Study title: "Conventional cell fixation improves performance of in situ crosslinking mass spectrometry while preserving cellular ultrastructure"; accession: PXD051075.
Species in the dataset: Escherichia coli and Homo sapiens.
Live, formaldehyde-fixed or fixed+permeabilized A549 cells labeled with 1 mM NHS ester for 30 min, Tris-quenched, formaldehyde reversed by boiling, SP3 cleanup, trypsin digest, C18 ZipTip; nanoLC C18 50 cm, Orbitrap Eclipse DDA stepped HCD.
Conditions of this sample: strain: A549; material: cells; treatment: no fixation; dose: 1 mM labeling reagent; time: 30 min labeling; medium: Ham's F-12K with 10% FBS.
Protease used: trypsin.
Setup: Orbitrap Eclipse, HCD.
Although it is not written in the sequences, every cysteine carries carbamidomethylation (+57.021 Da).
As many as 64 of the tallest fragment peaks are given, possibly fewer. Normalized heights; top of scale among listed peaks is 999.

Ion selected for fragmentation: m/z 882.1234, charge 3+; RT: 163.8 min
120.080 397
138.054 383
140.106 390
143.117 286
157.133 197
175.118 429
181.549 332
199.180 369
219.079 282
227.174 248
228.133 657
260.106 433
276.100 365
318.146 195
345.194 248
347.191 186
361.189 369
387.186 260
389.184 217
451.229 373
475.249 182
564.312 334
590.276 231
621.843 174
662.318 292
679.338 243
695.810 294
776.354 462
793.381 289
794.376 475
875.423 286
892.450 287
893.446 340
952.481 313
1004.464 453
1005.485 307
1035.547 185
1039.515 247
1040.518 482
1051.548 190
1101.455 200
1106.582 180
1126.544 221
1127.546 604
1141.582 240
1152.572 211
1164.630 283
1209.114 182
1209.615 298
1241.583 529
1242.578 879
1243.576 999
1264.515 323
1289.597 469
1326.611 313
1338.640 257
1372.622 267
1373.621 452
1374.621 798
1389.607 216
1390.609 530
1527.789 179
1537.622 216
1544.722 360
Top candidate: LNLSTRPEK(prop)FLGDIEVWDQAEK - good, 85%
Modifications: propionylation on K9; Elemental formula: C119H186N30O38; Calculated mass: 2643.3544 Da; Precursor error: -2.3 ppm; Intensity explained: 19%; Bonds covered: 10 of 21; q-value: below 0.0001; Organism: Homo sapiens; Measured neutral mass: 2643.348 Da; Order not shown by the fragments: L1-N2, S4-F10, G12-I14, A20-K22
Assigned peaks:
b2 228.133
y11 1289.597
y6 776.354
y8 1004.464
immonium F 120.080
y20^2+i 1209.615
y7 875.423
y5 590.276
y19^2 1152.572
y3 347.191
y20^2 1209.114
y4 475.249
b10^2 621.843